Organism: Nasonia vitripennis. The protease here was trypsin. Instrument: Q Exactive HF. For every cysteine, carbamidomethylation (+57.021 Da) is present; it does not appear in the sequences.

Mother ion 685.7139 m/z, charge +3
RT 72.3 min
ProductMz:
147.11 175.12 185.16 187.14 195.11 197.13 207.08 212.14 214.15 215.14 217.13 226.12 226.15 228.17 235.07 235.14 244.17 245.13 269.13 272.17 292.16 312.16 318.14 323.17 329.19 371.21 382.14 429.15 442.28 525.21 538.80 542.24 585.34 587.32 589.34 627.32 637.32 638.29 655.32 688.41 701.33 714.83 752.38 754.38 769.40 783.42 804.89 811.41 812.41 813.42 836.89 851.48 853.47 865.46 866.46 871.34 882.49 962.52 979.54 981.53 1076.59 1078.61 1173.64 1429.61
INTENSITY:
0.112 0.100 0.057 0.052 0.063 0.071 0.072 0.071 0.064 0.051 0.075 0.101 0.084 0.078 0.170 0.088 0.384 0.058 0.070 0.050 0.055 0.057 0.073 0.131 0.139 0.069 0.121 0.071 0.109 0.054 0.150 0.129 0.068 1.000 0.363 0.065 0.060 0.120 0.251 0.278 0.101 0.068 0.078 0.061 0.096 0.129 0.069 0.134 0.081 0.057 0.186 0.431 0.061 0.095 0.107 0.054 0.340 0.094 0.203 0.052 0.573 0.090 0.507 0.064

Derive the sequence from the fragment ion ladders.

Precursor m/z 685.7139 at 3+ works out to 2054.120 Da neutral mass.

y-ion ladder, read starting at the C-terminus, from H2O plus a proton (19.018):
y1 175.12: +156.10 = R
y2 272.17: +97.05 = P
y3 329.19: +57.02 = G
y4 442.28: +113.09 = L/I
y5 589.34: +147.06 = F
y6 688.41: +99.07 = V
y7 851.48: +163.07 = Y
y? 1173.64: +322.16 = an open gap
Last y -> MH+ (whole peptide): 881.49 = an open gap

b ions in order from the N-terminus, measured from a proton (1.007):
b2 228.17: +227.16 = a mass that would fit K + V
b? 769.40: +541.23 = an open gap
b? 882.49: +113.09 = L/I
b? 979.54: +97.05 = P
b? 1076.59: +97.05 = P

Given the precursor mass, the b ion at 1076.59 and the y ion at 851.48 break bonds that are 128.06 apart: Q

Combined: <gap 227.16><gap 541.23>LPPQYVFLGPR. These steps give only the mass of each gap. Mass does not tell L from I, so L stands for either.

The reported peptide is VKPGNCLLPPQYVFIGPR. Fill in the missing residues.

- VK: calculated 227.163, observed 227.16
- PGNC[Carbamidomethyl]L: calculated 541.232, observed 541.23
Total: 2054.114 Da calculated, 2054.120 Da from the precursor.

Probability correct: 0.99
Fragment ions:
- y1, 175.12
- internal-PP, 195.11
- internal-PQ, 226.12
- internal-KP, 226.15
- b2, 228.17
- internal-PGN, 269.13
- y2, 272.17
- internal-PPQ, 323.17
- y3, 329.19
- internal-PGNC, 429.15
- y4, 442.28
- b10++, 538.80
- internal-PGNCL, 542.24
- y10++, 587.32
- y5, 589.34
- internal-PGNCLL, 655.32
- y6, 688.41
- b7-NH3, 752.38
- b7, 769.40
- y7, 851.48
- b8-NH3, 865.46
- b8, 882.49
- b9-NH3, 962.52
- b9, 979.54
- b10, 1076.59
- y10, 1173.64